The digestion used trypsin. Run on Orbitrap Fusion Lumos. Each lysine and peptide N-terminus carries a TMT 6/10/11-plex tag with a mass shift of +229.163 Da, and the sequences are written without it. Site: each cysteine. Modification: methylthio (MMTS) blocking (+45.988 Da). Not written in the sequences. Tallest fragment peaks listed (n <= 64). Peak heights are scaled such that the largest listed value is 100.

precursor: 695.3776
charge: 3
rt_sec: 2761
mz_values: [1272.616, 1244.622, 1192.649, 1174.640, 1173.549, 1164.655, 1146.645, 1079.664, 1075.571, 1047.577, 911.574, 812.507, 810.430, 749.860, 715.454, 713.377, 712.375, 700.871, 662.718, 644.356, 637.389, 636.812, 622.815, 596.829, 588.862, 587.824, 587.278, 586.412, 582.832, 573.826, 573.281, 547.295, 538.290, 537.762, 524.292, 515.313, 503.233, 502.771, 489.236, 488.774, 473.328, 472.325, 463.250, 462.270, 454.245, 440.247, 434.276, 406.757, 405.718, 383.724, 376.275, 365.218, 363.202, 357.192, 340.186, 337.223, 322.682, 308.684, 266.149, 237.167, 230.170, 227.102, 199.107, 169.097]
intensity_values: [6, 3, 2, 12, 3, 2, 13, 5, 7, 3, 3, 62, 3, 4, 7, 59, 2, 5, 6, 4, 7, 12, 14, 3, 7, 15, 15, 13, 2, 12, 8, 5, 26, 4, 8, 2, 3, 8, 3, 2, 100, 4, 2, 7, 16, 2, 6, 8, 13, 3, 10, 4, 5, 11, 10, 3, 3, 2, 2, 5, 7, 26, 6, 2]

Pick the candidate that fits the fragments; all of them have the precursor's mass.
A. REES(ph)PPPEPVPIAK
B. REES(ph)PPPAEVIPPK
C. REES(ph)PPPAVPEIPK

Candidate C, REES(ph)PPPAVPEIPK. Matched b and y ions by option: 8 for A, 13 for B and 20 for C.

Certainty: secure, 99%
Identified fragments:
376.275  y1
473.328  y2
237.167  y2++
586.412  y3
715.454  y4
812.507  y5
406.757  y5++
911.574  y6
1079.664  y8
588.862  y9++
637.389  y10++
515.313  b2
644.356  b3
322.682  b3++
503.233  b6++
1173.549  b8
587.278  b8++
1272.616  b9
636.812  b9++
749.860  b11++
712.375  y11-NH3++
713.377  b4-H3PO4
357.192  b4-H3PO4++
810.430  b5-H3PO4
405.718  b5-H3PO4++
454.245  b6-H3PO4++
502.771  b7-H3PO4++
1075.571  b8-H3PO4
538.290  b8-H3PO4++
1174.640  b9-H3PO4
587.824  b9-H3PO4++
700.871  b11-H3PO4++
1244.622  a9
662.718  precursor-H3PO4+++
169.097  internal PA
199.107  internal PE-CO
227.102  internal PE
266.149  internal PPA
340.186  internal PEI
363.202  internal PPPA
365.218  internal PPAV
462.270  internal PPPAV
230.170  whole tag